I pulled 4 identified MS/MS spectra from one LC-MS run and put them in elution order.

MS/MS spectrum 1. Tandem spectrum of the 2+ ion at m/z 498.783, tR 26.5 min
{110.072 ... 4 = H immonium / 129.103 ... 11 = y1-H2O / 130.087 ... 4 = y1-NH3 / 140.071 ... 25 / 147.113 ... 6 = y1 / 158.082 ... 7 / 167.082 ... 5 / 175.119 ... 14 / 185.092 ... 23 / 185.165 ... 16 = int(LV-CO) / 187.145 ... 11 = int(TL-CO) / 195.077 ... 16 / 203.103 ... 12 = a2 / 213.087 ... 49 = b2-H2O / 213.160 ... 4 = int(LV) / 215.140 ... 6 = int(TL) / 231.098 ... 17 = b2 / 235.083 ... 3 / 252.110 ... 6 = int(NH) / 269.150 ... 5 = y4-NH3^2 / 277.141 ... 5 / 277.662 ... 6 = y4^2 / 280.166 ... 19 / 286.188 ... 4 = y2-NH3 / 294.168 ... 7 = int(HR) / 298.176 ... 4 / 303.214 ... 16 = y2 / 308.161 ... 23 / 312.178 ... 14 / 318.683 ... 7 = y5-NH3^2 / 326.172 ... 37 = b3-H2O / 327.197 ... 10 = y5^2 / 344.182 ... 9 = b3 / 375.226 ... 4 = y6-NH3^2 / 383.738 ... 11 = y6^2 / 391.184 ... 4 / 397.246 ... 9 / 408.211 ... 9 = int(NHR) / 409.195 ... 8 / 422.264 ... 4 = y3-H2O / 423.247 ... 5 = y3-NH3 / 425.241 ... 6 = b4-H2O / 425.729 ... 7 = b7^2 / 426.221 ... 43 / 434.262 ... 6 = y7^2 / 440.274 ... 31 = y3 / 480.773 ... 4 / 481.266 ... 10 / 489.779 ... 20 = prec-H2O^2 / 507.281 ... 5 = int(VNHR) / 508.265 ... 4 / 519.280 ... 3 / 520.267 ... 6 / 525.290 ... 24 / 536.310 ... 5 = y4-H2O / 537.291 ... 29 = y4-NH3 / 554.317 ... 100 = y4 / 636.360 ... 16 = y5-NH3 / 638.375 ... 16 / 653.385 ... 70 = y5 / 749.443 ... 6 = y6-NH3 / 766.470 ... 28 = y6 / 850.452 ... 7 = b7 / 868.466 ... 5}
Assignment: ETLVNHRK
Confidence in the match: firm, 99%
Calculated mass: 995.5512 Da
Intensity explained: 68%
Bond coverage: 7 of 7
Protein's organism: Homo sapiens
Observed mass: 995.551 Da
Stretches of unproven order: none

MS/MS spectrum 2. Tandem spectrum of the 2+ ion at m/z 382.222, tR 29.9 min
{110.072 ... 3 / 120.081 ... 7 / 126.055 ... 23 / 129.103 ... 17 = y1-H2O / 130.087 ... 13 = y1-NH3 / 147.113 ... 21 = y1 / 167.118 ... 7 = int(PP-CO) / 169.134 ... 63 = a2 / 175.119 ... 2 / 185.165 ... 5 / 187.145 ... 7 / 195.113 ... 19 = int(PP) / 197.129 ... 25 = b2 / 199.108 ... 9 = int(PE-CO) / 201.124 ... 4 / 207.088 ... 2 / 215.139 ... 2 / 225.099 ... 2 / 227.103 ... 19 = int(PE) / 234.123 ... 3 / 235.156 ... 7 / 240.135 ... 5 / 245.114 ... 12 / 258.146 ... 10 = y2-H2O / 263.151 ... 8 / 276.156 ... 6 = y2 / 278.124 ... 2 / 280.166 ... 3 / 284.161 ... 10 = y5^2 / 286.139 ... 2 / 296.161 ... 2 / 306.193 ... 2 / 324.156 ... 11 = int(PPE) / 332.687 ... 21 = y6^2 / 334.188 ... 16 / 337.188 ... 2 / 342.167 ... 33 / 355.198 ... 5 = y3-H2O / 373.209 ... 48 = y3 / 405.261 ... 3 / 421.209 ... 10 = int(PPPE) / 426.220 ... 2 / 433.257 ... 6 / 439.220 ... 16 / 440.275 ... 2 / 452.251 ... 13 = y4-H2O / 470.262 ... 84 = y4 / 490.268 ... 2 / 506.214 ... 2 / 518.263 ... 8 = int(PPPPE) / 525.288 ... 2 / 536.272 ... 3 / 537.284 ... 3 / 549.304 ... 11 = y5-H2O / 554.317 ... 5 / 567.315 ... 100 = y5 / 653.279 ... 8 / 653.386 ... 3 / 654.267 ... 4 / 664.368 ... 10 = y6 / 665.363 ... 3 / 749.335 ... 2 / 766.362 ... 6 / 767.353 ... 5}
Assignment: VPPPPEK
Confidence in the match: firm, 99%
Calculated mass: 762.4276 Da
Intensity explained: 70%
Bond coverage: 6 of 6
Protein's organism: Homo sapiens
Observed mass: 762.429 Da
Stretches of unproven order: none

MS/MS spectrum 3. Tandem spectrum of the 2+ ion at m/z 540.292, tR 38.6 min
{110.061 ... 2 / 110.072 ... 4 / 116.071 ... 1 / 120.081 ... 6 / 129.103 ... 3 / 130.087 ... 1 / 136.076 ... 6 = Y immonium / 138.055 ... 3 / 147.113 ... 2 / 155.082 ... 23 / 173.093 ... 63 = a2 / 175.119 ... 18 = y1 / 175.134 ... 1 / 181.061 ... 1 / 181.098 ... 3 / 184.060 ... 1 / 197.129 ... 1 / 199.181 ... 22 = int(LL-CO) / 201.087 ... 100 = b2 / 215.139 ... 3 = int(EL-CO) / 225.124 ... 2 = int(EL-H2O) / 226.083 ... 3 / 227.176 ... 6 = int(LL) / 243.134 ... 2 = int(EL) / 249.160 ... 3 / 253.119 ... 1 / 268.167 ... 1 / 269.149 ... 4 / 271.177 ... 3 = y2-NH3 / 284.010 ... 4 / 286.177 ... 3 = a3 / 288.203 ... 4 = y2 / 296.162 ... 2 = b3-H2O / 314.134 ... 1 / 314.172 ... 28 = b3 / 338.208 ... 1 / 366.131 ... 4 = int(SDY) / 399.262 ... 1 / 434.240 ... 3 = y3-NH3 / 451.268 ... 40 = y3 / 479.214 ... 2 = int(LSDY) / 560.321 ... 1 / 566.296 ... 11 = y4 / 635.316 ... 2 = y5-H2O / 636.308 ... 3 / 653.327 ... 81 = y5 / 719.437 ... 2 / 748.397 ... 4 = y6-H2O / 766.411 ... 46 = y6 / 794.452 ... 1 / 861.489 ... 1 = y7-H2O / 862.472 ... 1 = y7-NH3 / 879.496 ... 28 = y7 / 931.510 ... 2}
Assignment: AELLSDYIR
Confidence in the match: firm, 99%
Calculated mass: 1078.5659 Da
Intensity explained: 86%
Bond coverage: 7 of 8
Protein's organism: Homo sapiens
Observed mass: 1078.569 Da
Stretches of unproven order: A1-E2

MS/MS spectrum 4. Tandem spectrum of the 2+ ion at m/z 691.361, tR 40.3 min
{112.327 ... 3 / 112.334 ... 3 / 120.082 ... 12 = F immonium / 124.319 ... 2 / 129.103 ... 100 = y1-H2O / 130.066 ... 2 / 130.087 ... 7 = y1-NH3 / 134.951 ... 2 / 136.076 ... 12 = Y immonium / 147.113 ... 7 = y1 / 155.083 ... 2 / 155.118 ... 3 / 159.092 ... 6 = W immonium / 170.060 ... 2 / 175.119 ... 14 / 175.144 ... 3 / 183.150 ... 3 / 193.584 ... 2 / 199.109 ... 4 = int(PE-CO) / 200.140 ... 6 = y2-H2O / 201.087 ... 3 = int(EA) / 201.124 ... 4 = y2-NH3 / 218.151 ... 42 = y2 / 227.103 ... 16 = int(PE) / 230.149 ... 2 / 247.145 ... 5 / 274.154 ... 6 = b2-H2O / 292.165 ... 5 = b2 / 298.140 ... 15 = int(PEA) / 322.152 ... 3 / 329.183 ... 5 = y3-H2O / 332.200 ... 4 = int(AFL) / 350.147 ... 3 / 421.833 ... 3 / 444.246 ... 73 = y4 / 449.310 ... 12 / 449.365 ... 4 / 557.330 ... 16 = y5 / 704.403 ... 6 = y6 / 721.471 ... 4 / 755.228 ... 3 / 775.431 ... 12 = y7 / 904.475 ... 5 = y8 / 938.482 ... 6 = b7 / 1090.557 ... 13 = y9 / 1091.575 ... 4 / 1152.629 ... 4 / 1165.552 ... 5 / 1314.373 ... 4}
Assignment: KYWEAFLPEAK
Confidence in the match: firm, 99%
Calculated mass: 1380.7078 Da
Intensity explained: 79%
Bond coverage: 8 of 10
Observed mass: 1380.707 Da
Stretches of unproven order: K1-Y2, P8-E9

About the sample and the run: Organism: Homo sapiens. Acquired with HCD fragmentation.